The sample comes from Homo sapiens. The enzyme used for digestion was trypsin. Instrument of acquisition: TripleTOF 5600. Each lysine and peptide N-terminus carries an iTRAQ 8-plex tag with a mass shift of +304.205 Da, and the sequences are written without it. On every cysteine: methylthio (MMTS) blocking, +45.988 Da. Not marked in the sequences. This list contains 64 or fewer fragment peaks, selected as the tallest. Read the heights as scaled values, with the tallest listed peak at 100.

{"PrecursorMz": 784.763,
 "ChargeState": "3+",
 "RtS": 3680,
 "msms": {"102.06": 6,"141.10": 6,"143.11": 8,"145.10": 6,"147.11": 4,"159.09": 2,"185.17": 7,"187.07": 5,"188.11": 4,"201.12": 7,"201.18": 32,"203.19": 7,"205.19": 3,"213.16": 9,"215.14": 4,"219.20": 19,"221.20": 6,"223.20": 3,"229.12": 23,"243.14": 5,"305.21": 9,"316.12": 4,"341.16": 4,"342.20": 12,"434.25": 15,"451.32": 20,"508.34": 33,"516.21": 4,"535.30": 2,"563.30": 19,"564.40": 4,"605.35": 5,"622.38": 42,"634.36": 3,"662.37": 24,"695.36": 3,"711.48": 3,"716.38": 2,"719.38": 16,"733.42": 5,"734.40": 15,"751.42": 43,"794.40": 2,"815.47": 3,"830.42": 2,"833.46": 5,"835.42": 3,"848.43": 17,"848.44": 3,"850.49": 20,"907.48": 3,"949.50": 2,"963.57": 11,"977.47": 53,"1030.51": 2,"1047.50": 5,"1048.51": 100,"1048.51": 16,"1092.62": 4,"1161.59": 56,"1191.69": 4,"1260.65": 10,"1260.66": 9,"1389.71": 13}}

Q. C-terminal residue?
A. It is lysine (K).

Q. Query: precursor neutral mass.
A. First m/z − 1.00728, then × 3: 2351.267 Da.

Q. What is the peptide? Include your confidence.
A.
1. EEVGEEAIVELVENGK, very strong

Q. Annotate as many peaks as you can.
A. 185.17: internal IV-CO, 187.07: internal GE, 201.12: internal EV-CO, 213.16: internal IV, 229.12: internal EV, 305.21: cleaved tag, 316.12: internal GEE, 342.20: internal IVE, 434.25: b1, 451.32: y1, 508.34: y2, 535.30: a2, 563.30: b2, 605.35: y3-NH3, 622.38: y3, 634.36: a3, 662.37: b3, 719.38: b4, 733.42: y4-H2O, 734.40: y4-NH3, 751.42: y4, 830.42: b5-H2O, 833.46: y5-NH3, 848.43: b5, 850.49: y5, 963.57: y6, 977.47: b6, 1030.51: b7-H2O, 1048.51: b7, 1092.62: y7, 1161.59: b8, 1191.69: y8, 1260.66: b9, 1389.71: b10

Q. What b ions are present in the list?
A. b1, b2, b3, b4, b5, b6, b7, b8, b9 and b10.

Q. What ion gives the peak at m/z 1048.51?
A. The peak at m/z 1048.51 is b7: the first 7 residues (EEVGEEA), charge 1+.

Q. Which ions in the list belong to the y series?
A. y1, y2, y3, y4, y5, y6, y7 and y8.